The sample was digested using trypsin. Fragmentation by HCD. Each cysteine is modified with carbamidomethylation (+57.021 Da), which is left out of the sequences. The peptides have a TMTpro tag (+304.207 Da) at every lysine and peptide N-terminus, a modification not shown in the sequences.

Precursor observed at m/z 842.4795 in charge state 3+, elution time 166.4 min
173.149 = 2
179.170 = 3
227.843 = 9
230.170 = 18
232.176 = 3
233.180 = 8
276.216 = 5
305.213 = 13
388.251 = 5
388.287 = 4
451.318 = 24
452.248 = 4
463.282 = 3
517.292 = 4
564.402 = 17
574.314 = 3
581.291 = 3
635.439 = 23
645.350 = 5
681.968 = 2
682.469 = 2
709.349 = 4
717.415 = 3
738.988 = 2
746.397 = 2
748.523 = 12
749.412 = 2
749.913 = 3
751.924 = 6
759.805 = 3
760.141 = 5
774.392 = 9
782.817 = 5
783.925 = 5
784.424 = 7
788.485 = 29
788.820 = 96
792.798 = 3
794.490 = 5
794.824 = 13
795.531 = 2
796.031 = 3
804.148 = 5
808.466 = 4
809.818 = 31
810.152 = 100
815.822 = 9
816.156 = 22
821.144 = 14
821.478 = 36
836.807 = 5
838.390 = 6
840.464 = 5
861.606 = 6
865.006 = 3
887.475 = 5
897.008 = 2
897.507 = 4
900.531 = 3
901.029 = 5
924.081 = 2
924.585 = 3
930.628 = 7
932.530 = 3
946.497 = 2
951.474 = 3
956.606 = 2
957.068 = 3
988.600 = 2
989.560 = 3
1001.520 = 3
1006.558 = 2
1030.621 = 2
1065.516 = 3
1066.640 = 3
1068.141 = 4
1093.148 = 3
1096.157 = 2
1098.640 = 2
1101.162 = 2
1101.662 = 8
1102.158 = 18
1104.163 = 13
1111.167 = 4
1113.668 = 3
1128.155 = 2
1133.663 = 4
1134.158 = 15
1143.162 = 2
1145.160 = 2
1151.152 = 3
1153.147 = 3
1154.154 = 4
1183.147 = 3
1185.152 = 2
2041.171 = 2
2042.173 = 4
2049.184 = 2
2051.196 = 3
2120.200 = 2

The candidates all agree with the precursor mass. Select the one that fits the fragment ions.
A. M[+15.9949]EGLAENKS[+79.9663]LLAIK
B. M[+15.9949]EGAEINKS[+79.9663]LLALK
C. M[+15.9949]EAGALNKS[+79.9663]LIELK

Best fit: B
b and y ions matched to peaks: 10 for A, 12 for B and 5 for C.

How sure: 0.99
What each peak is:
- y1, 451.32
- y2, 564.40
- y3, 635.44
- y4, 748.52
- y5, 861.61
- b1, 452.25
- b2, 581.29
- b4, 709.35
- b5, 838.39
- b6, 951.47
- b7, 1065.52
- b8²⁺, 749.41
- y6-H3PO4, 930.63
- y7-H3PO4²⁺, 681.97
- y8-H3PO4²⁺, 738.99
- y9-H3PO4²⁺, 795.53
- y10-NH3²⁺, 900.53
- y12-H3PO4²⁺, 924.08
- y13-H3PO4²⁺, 988.60
- b2-CH4SO, 517.29
- b3-CH4SO, 574.31
- b4-CH4SO, 645.35
- b5-CH4SO, 774.39
- b6-CH4SO, 887.48
- b7-CH4SO, 1001.52
- b9-H3PO4²⁺, 783.93
- b10-H3PO4²⁺, 840.46
- b11-H3PO4²⁺, 897.01
- b12-H3PO4²⁺, 932.53
- parent-H3PO4³⁺, 809.82
- parent-CH4SO³⁺, 821.14
- parent-NH3³⁺, 836.81
- intact tag, 305.21
- y7-H3PO4²⁺ M+1, 682.47
- b8²⁺ M+1, 749.91
- b9-H3PO4²⁺ M+1, 784.42
- y9-H3PO4²⁺ M+1, 796.03
- parent-CH4SO³⁺ M+1, 821.48
- b11-H3PO4²⁺ M+1, 897.51
- y10-NH3²⁺ M+1, 901.03
- y12-H3PO4²⁺ M+1, 924.59